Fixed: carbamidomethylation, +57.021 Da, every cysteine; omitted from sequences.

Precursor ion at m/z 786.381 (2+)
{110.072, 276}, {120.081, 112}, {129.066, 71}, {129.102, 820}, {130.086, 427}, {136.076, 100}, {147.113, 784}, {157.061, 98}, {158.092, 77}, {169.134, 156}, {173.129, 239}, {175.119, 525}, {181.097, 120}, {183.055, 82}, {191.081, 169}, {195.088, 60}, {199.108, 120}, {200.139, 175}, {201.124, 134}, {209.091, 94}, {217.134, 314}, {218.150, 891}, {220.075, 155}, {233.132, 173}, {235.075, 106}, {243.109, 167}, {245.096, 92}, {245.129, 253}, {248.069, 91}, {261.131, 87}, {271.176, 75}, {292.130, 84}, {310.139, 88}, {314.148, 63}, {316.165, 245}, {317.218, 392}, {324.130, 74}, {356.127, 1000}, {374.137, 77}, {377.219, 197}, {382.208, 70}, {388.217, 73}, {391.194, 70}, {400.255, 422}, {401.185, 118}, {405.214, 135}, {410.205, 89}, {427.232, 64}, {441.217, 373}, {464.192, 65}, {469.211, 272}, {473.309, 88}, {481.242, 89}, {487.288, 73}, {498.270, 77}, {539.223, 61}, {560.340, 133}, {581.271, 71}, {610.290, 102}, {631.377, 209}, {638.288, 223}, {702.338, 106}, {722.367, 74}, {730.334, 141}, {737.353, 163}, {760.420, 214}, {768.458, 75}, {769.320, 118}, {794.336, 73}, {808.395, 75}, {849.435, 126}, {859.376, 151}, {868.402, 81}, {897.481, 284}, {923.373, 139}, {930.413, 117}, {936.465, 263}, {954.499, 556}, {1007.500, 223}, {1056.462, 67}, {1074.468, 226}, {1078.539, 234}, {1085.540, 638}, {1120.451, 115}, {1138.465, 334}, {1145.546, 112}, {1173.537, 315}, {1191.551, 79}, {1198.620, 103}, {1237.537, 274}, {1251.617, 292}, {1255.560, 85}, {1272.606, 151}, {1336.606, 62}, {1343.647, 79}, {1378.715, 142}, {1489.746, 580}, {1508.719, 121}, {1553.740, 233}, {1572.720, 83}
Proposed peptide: EPM[+15.9949]IMGHEASGVVAK
Conf.: high, 99%
PTMs: oxidation on M3
Theoretical neutral mass: 1570.7483 Da
Explained intensity: 46%
Backbone bonds with an ion: 11 of 14
Identified fragments:
* 147.113 = y1
* 218.150 = y2
* 317.218 = y3
* 473.309 = y5
* 560.340 = y6
* 631.377 = y7
* 760.420 = y8
* 897.481 = y9
* 954.499 = y10
* 1085.540 = y11
* 1198.620 = y12
* 374.137 = b3
* 129.102 = y1-H2O
* 130.086 = y1-NH3
* 200.139 = y2-H2O
* 201.124 = y2-NH3
* 1378.715 = y14-CH4SO
* 209.091 = b2-H2O
* 310.139 = b3-CH4SO
* 356.127 = b3-H2O
* 469.211 = b4-H2O
* 794.336 = b7-H2O
* 923.373 = b8-H2O
* 1138.465 = b11-H2O
* 1191.551 = b12-CH4SO
* 1237.537 = b12-H2O
* 1336.606 = b13-H2O
* 199.108 = a2
* 324.130 = int(GHE)
* 110.072 = Imm-H

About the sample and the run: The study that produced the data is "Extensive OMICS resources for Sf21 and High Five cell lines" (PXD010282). The study covers Spodoptera frugiperda and Trichoplusia ni. Recorded for this sample: strain: Sf21; material: cells; extract: tryptic peptides, high pH reversed-phase prefractionated; method: MaxQuant Andromeda peak list, HCD FTMS. The peptides come from proteins digested with trypsin. The software merged each recognised isotope cluster into one peak at charge 1.